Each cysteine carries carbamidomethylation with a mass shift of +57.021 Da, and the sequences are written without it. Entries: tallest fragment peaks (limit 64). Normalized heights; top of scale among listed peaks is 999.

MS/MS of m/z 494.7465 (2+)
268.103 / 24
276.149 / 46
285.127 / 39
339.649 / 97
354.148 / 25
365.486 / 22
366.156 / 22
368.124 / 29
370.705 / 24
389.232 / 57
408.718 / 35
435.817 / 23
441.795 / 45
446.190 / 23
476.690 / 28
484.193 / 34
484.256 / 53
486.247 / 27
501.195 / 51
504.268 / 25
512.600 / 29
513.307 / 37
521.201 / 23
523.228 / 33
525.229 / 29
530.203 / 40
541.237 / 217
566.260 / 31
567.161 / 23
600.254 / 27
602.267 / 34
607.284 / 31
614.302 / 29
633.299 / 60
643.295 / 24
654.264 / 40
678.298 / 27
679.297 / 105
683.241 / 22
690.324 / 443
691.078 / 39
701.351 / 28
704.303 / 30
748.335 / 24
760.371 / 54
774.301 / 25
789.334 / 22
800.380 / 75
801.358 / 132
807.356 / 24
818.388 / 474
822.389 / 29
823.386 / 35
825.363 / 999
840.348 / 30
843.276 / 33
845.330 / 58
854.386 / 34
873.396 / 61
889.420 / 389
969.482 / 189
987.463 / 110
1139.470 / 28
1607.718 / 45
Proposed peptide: VAQGEDIEK - confident, 99%
Chemical formula: C41H69N11O17
Monoisotopic mass: 987.4873 Da
Error: -8.9 ppm
Matched intensity: 55%
Measured neutral mass: 987.478 Da
Order not fixed by the main ion series: E8-K9
Peak identities:
* 276.149 = y2
* 389.232 = y3
* 486.247 = precursor-NH3++
* 504.268 = y4
* 600.254 = b6
* 633.299 = y5
* 690.324 = y6
* 800.380 = y7-H2O
* 801.358 = y7-NH3
* 818.388 = y7
* 825.363 = b8-NH3
* 889.420 = y8

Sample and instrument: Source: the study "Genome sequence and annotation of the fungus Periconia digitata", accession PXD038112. Sample origin: Periconia digitata. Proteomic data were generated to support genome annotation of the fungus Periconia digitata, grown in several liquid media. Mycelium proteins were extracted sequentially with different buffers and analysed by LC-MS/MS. Mycelium ground in liquid nitrogen, sequential Tris/NaCl/urea/guanidine extraction, reduction, alkylation, trypsin digestion, C18 cleanup; nanoUHPLC timsTOF Pro PASEF DDA, Aurora C18 column, 57 min gradient. Recorded for this sample: strain: Y3 (CNCM I-4278); material: mycelium. Digestion of the proteins employed trypsin. Instrument used: timsTOF Pro.